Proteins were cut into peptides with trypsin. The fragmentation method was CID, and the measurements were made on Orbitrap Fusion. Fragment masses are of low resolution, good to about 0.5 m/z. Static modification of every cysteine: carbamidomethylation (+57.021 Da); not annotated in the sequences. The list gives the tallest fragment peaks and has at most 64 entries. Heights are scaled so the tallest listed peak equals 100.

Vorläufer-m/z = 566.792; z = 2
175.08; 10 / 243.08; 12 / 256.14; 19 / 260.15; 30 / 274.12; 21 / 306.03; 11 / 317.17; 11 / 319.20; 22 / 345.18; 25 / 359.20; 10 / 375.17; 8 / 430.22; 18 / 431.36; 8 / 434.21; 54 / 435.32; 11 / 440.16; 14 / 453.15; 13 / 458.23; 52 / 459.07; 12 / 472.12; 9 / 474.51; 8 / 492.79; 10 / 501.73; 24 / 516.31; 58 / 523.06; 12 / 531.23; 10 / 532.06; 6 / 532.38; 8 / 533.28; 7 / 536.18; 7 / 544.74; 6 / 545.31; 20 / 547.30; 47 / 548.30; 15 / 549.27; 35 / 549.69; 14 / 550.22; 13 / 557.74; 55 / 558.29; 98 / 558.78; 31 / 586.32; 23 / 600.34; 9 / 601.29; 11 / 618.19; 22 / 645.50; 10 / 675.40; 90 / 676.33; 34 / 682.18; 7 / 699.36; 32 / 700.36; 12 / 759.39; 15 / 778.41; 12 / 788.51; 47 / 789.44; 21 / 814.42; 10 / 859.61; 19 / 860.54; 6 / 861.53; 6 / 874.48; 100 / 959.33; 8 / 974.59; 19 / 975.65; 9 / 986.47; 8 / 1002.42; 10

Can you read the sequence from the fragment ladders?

Given a precursor m/z of 566.792 and a charge of 2+, the neutral mass equals 1131.569 Da.

y ladder (C-terminus first), start = water + proton (19.018):
y 319.20: +300.18 = maybe H + Y, or N + W; order not shown
y 434.21: +115.01 = D
y 547.30: +113.09 = L/I
y 675.40: +128.10 = K/Q
y 788.51: +113.11 = L/I
y 859.61: +71.10 = A
y 974.59: +114.98 = D
From: last y ion; to: whole peptide (MH+); difference: 157.99 = maybe A + S, or G + T; order not shown

The b ladder begins at 1.007 (a proton) and is read from the N-terminus:
b 274.12: +273.11 = maybe C(+57.02) + L/I, or S + W; order not shown
b 345.18: +71.06 = A
b 458.23: +113.05 = L/I
b 586.32: +128.09 = K/Q
b 699.36: +113.04 = L/I
b 814.42: +115.06 = D
b 986.47: +172.05 = maybe A + T, or D + G; order not shown
Going from the last b ion to the whole peptide (MH+ minus water): 128.10 = K/Q

What the steps support is <157.99>DAL(K/Q)LD<172.05>(K/Q); they leave the rest open. Each L may be isoleucine.

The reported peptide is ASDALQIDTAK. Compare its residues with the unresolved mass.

AS weighs 158.069, for the gap of 157.99.
TA weighs 172.085, for the gap of 172.05.
The whole peptide comes to 1131.577 Da, against 1131.569 measured.

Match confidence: near certain, 99%
Ions assigned: 675.40: y6 | 557.74: prec-H2O++ | 434.21: y4 | 458.23: b5 | 547.30: y5 | 788.51: y7 | 676.33: y6 M+1 | 699.36: b7 | 345.18: b4 | 586.32: b6 | 319.20: y3 | 789.44: y7 M+1 | 274.12: b3 | 974.59: y9 | 859.61: y8 | 256.14: b3-H2O | 430.22: a5 or y8++ | 548.30: y5 M+1 | 440.16: b5-H2O | 459.07: b5 M+1 | 700.36: b7 M+1 | 317.17: a4 | 435.32: y4 M+1 | 814.42: b8 | 975.65: y9 M+1 | 986.47: b10 | 860.54: y8 M+1